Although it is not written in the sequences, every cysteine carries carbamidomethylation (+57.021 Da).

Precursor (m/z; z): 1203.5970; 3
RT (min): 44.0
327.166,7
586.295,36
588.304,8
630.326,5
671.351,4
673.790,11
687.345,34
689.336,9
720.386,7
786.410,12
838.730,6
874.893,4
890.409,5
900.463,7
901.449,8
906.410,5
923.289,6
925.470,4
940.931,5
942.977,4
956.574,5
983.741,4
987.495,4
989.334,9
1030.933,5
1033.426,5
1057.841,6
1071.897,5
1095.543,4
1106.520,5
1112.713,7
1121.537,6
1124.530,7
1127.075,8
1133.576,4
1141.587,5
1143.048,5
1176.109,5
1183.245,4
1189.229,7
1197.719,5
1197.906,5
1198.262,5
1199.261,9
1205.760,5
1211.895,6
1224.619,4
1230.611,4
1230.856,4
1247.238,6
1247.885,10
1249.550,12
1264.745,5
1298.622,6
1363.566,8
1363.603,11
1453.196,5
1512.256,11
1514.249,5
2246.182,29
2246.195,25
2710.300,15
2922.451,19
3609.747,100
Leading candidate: HDM[+15.9949]NAIGCVFTTPPLAEGPATAQSLINVTPDAQR
Posterior probability: 0.60
Alternative assignments: nothing close
Peak identities: 586.295 is y(5) | 687.345 is y(6) | 786.410 is y(7) | 900.463 is y(8) | 671.351 is y(12)++ | 2246.182 is y(22) | 1224.619 is y(24)++ | 1363.566 is b(12) | 1298.622 is b(25)++ | 2922.451 is b(28) | 1512.256 is b(29)++ | 925.470 is y(18)-H2O++ | 673.790 is b(12)-NH3++ | 1453.196 is b(28)-NH3++ | 1197.906 is parent-NH3+++ | 327.166 is internal GPAT

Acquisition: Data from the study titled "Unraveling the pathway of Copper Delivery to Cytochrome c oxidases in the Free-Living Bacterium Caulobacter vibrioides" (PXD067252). The sample under study is from Caulobacter vibrioides NA1000. Recorded for this sample: strain: NA1000; material: whole cells. The peptides come from proteins digested with trypsin. Spectra from timsTOF Pro.